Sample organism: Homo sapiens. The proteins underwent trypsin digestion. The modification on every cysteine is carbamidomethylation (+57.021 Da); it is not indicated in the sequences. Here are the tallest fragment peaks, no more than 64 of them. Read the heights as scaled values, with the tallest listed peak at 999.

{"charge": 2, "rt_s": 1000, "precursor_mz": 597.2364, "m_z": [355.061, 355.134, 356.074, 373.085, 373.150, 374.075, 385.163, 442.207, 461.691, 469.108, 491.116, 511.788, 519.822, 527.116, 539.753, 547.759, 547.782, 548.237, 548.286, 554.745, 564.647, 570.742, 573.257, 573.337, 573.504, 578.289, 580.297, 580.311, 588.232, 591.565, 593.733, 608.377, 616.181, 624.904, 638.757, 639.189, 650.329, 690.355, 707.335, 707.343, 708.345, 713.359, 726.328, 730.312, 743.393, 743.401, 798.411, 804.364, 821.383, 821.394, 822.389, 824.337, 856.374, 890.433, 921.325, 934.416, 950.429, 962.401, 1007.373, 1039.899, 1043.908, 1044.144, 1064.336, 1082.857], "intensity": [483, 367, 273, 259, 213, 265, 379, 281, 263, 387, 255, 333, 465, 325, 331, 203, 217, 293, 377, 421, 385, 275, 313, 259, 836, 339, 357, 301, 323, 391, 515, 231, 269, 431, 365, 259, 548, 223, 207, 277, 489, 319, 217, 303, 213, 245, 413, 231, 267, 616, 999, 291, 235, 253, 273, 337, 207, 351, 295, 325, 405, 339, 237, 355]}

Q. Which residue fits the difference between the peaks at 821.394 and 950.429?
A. The distance between the peaks is 129.035, which fits the residue mass of glutamate (E), 129.043.

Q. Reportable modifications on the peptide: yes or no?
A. Yes: phosphorylation on Y1.

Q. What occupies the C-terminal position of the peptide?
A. Arginine [R].

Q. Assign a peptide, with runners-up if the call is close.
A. Y[+79.9663]ENGAFQER (0.99)

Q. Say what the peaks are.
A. 650.329 y5; 707.343 y6; 821.394 y7; 950.429 y8; 373.085 b2; 804.364 y7-NH3; 469.108 b3-H2O; 527.116 b4-NH3; 548.237 precursor-H3PO4²⁺; 588.232 precursor-H2O²⁺